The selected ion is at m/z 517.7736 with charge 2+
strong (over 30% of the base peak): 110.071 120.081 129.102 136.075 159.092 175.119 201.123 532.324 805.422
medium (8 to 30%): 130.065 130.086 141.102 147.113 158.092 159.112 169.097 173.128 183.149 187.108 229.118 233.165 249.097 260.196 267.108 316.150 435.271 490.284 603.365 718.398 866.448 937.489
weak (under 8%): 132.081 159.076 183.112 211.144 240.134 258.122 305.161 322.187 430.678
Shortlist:
1. DISDLMLAR with an M+1 precursor (prob. 0.85)
2. other (prob. 0.15)
Theoretical neutral mass: 1032.5274 Da; Matched intensity: 31%; Neutral mass: 1033.533 Da (M+1 peak); Order taken from the database: D1-I2, M6-A8
Fragment assignments: {"175.12": "y1", "490.28": "y4", "603.37": "y5", "718.40": "y6", "805.42": "y7", "229.12": "b2", "316.15": "b3", "158.09": "y1-NH3", "201.12": "a2"}

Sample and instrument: In terms of species, the sample is from Mus musculus. The peptides come from proteins digested with trypsin. Acquisition: HCD on Orbitrap Exploris 480.